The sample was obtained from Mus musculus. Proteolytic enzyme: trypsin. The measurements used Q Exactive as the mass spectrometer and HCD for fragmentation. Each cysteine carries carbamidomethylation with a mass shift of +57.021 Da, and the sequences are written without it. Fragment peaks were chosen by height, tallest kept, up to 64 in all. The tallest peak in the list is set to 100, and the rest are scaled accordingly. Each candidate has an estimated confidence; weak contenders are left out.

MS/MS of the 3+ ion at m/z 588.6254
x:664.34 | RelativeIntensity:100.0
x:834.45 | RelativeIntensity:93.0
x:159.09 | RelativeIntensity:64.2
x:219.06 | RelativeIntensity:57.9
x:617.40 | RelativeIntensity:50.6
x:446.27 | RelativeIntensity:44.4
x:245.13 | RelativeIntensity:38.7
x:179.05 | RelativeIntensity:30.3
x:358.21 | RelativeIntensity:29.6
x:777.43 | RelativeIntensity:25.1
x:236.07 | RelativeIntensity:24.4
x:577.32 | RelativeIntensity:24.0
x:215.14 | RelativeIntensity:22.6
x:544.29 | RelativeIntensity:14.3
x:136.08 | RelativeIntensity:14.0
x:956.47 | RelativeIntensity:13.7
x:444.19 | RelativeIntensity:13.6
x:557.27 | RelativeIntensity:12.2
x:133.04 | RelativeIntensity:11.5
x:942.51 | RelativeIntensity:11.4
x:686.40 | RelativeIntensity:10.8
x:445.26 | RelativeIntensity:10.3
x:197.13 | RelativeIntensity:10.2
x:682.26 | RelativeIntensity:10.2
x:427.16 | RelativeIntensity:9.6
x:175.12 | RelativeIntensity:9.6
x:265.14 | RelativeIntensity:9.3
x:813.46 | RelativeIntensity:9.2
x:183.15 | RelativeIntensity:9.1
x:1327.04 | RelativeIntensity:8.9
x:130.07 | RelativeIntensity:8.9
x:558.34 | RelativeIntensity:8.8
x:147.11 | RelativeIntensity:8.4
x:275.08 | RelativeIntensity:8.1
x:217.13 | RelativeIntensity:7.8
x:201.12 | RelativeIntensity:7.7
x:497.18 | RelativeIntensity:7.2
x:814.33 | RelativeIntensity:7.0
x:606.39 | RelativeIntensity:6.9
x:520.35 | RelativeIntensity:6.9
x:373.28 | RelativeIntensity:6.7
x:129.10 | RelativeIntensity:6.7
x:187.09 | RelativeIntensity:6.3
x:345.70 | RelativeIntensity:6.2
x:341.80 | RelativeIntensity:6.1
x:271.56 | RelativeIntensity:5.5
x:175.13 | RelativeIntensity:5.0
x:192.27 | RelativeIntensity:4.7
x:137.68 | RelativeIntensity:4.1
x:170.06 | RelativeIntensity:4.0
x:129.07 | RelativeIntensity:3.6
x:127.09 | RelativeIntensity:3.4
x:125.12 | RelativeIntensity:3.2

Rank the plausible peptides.
#1 QEWICNVGISMGLTR (99%)

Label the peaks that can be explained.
[(664.34, "y6"), (834.45, "y8"), (159.09, "immonium W"), (446.27, "y4"), (777.43, "y7"), (577.32, "y5"), (215.14, "int LT"), (444.19, "b3"), (557.27, "b4"), (133.04, "immonium C(cam)"), (197.13, "int LT-H2O"), (427.16, "b3-NH3"), (175.12, "y1"), (275.08, "int CN"), (201.12, "int IS"), (814.33, "b6-NH3")]

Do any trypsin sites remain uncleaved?
None.

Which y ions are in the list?
y1, y4, y5, y6, y7 and y8.

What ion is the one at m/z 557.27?
m/z 557.27 is labelled b4, which refers to the first 4 residues (QEWI), charge 1+.

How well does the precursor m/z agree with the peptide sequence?
Since the calculated m/z is 588.6238, the error works out to +2.8 ppm.